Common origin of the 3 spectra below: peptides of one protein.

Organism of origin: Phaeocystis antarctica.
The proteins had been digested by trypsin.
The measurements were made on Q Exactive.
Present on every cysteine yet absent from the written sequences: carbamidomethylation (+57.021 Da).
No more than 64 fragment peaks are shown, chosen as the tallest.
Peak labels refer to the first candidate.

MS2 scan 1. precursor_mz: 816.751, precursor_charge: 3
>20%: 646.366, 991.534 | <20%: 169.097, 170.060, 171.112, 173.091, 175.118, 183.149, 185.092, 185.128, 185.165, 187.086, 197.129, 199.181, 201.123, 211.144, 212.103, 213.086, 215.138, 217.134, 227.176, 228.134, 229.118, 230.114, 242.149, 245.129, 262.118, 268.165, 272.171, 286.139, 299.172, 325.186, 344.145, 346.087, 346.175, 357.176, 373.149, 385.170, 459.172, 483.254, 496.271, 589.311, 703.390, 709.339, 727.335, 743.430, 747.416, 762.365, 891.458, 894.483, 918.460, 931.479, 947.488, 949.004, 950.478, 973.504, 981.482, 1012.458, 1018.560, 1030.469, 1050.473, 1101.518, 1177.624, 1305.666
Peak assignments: {"y1 +R": 175.118, "y5": 646.366, "y6 +T": 747.416, "y7 +F": 894.483, "y8 +P": 991.534, "y8^2": 496.271, "y9 +W": 1177.624, "y9^2": 589.311, "y10 +Q": 1305.666, "b2 +GI": 171.112, "b3 +Q": 299.172, "b10": 1030.469, "b5-H2O": 483.254, "b10-H2O": 1012.458, "int. TA": 173.091, "int. PL-CO": 183.149, "int. AL": 185.128, "int. LD-CO": 201.123, "int. PL": 211.144, "int. QT-H2O": 212.103, "int. PF-CO": 217.134, "int. LN": 228.134, "int. LD": 229.118, "int. QT": 230.114, "int. IQ": 242.149, "int. PF": 245.129, "int. NF": 262.118, "int. PLN": 325.186, "int. LDD": 344.145, "int. DDD": 346.087, "int. PFT": 346.175, "int. DIQ": 357.176, "int. LDDD": 459.172}
Possible sequences:
1. GIQTTALDDDIQWPFTPLNFR - 90%

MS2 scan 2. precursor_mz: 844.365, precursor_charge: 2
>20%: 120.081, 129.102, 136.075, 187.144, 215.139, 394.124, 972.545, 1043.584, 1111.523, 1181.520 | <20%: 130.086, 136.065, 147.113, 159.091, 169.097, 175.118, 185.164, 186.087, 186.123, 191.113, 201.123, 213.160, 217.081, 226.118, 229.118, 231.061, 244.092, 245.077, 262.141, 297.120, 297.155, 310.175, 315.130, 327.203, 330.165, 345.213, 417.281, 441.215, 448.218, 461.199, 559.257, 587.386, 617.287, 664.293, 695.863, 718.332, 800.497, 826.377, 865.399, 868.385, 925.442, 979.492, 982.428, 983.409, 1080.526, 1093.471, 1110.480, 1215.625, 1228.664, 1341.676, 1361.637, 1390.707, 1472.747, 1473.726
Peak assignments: {"y1 +K": 147.113, "y2 +D": 262.141, "y3 +W": 448.218, "y5 +SE": 664.293, "y7 +GF": 868.385, "y8 +N": 982.428, "y9 +Q": 1110.480, "y10 +A": 1181.520, "b2 +DD": 231.061, "b3 +Y": 394.124, "y1-H2O": 129.102, "y1-NH3": 130.086, "imm F": 120.081, "imm Y": 136.075, "imm W": 159.091}
Possible sequences:
1. DDYLAQNGFSEWDK - 99%
Probable second peptide in the scan: VLNSYWVAQDAMYK, 2+, precursor 844.41. Ions: b2 213.160, y2 310.175, b3 327.203, y3 441.215, y7 826.377, y8 925.442, y9 1111.523

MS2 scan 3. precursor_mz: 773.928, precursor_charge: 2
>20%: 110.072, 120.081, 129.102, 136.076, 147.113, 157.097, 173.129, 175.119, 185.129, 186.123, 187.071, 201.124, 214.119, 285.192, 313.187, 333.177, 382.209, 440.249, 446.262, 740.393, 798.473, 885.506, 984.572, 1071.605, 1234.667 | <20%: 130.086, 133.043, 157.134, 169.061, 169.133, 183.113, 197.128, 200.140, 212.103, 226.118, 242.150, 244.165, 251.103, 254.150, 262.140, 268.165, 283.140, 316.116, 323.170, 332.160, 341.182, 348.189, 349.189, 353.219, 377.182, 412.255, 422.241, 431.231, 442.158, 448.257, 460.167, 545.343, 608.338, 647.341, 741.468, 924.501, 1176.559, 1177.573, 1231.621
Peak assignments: {"y1 +K": 147.113, "y2 +D": 262.140, "y3 +A": 333.177, "y4 +I": 446.262, "y8": 798.473, "y9 +S": 885.506, "y10 +V": 984.572, "y11 +S": 1071.605, "y12 +Y": 1234.667, "b2 +VG": 157.097, "b3 +G": 214.119, "b4 +V": 313.187, "y1-NH3": 130.086, "a2": 129.102, "a3": 186.123, "a4": 285.192, "int. IA-CO": 157.134, "int. PV-CO": 169.133, "int. IA": 185.129, "int. AD": 187.071, "int. PV": 197.128, "int. YS": 251.103, "int. GPV": 254.150, "int. VSGP": 341.182, "int. GPVV": 353.219, "int. GGVY": 377.182, "imm Y": 136.076}
Possible sequences:
1. VGGVYSVSGPVVIADK - 99%

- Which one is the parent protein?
  H(+)-transporting two-sector ATPase (PANT1444_LOCUS12218, A0A7S0HS40).

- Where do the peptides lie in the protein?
  VGGVYSVSGPVVIADK (4-19), GIQTTALDDDIQWPFTPLNFR (107-127), DDYLAQNGFSEWDK (502-515).

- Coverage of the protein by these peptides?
  The peptides include 51 of the 600 residues of the protein (8%).